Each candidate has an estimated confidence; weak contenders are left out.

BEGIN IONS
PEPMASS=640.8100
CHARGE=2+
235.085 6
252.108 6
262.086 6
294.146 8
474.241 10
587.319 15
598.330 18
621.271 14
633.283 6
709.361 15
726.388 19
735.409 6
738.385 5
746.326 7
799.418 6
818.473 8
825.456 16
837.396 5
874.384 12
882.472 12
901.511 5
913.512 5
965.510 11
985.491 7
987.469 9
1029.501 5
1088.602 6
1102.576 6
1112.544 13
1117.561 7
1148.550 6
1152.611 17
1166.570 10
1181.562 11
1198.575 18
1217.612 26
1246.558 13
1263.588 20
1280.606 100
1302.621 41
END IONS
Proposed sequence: NHM(ox)FSIQIM(ox)K (prob. 99%)
PTMs: oxidation on M3 and oxidation on M9; Elemental formula: C55H89N15O16S2; Calculated mass: 1279.6053 Da; Precursor mass error: +0.1 ppm; Explained intensity: 38%; Bond coverage: 7 of 9; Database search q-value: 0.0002; Precursor neutral mass: 1279.605 Da
Interpreted peaks: 235.085 -> b2-NH3 | 252.108 -> b2 | 294.146 -> y2 | 735.409 -> y6 | 746.326 -> b6 | 818.473 -> y7-CH4SO | 874.384 -> b7 | 882.472 -> y7 | 965.510 -> y8-CH4SO | 987.469 -> b8 | 1029.501 -> y8 | 1148.550 -> y9-H2O | 1166.570 -> y9 | 1280.606 -> precursor

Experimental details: The sample was sourced from Mus musculus. The study examines the role of Lima1 in mouse embryos and pluripotent stem cells, including its control by the naive pluripotency circuit and its function in membrane blebbing and mitochondrial energetics. This proteomics dataset identifies potential Lima1 interactors by proximity-dependent biotinylation followed by enrichment of biotinylated peptides. Conditions of this sample: treatment: proximity-dependent biotinylation of Lima1 interactors; extract: anti-biotin antibody enrichment of biotinylated peptides. For digestion, trypsin was used. MS instrument: timsTOF Pro. Charge deconvolution was applied to those fragments whose charge was readable.